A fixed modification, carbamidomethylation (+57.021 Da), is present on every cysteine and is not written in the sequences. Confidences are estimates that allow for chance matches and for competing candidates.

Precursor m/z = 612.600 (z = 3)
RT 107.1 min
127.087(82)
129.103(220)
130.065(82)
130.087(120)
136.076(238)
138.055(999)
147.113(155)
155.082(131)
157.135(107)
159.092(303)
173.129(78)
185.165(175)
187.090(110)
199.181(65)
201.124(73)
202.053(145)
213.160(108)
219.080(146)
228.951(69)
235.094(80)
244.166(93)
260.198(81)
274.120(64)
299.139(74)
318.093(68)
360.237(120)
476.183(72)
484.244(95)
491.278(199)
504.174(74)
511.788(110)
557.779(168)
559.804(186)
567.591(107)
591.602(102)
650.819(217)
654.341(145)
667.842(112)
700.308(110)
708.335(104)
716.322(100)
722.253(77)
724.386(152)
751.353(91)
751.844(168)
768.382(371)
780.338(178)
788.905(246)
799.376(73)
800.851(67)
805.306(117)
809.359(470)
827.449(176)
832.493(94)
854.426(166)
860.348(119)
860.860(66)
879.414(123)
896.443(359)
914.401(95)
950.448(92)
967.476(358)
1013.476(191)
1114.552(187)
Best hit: AM[Oxidation]DSDWFAQNYMGRK
How sure: secure, 99%
Species: Mus musculus
Neutral mass: 1834.778 Da
Assigned peaks:
127.087(82) unknown
129.103(220) y1-H2O
130.065(82) unknown
130.087(120) y1-NH3
136.076(238) immonium Y
138.055(999) unknown
147.113(155) y1
155.082(131) b2-CH4SO
157.135(107) unknown
159.092(303) immonium W
173.129(78) unknown
185.165(175) unknown
187.090(110) unknown
199.181(65) unknown
201.124(73) unknown
202.053(145) unknown
213.160(108) unknown
219.080(146) b2
228.951(69) unknown
235.094(80) unknown
244.166(93) unknown
260.198(81) unknown
274.120(64) unknown
299.139(74) unknown
318.093(68) internal DSD
360.237(120) y3
476.183(72) unknown
484.244(95) y8 2+
491.278(199) y4
504.174(74) internal DSDW
511.788(110) unknown
557.779(168) y9 2+
559.804(186) unknown
567.591(107) unknown
591.602(102) unknown
650.819(217) y10 2+
654.341(145) y5
667.842(112) unknown
700.308(110) unknown
708.335(104) y11 2+
716.322(100) unknown
722.253(77) b6
724.386(152) unknown
751.353(91) y6-NH3
751.844(168) y12 2+
768.382(371) y6
780.338(178) unknown
788.905(246) unknown
799.376(73) unknown
800.851(67) y13-NH3 2+
805.306(117) unknown
809.359(470) y13 2+
827.449(176) unknown
832.493(94) unknown
854.426(166) unknown
860.348(119) unknown
860.860(66) unknown
879.414(123) y7-NH3
896.443(359) y7
914.401(95) unknown
950.448(92) y8-NH3
967.476(358) y8
1013.476(191) unknown
1114.552(187) y9

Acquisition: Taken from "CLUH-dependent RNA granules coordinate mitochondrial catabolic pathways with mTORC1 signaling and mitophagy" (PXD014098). The biological material was derived from Mus musculus. Conditions of this sample: material: primary hepatocytes; genotype: liver-specific Cluh knockout. The proteins underwent trypsin digestion. MS instrument: Q Exactive | fragmentation: HCD.